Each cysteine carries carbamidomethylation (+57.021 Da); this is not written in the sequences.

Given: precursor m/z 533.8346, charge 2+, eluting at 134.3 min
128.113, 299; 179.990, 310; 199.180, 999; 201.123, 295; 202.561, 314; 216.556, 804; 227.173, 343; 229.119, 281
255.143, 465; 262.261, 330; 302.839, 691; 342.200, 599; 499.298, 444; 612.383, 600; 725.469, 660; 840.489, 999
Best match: ILDLLNIPR (prob. 99%)
Modified residues: none
Molecular formula: C49H87N13O13
Monoisotopic mass: 1065.6546 Da
Bonds covered: 4 of 8
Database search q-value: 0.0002
Source protein: Glycerol kinase (glpK, B4F166)
Residues: 213-221
Assigned peaks: 199.18 -> a2, 201.12 -> internal LD-28, 227.17 -> b2, 229.12 -> internal LD, 255.14 -> y2-17, 342.20 -> b3, 499.30 -> y4, 612.38 -> y5, 725.47 -> y6, 840.49 -> y7

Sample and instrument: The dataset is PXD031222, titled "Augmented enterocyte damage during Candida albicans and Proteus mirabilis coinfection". The study covers Candida albicans and Proteus mirabilis HI4320. Sample conditions: strain: HI4320; medium: KBM cell culture medium; treatment: none (unconditioned medium); time: 5 h. The proteins had been digested by trypsin. The experiment used Q Exactive HF as its mass spectrometer.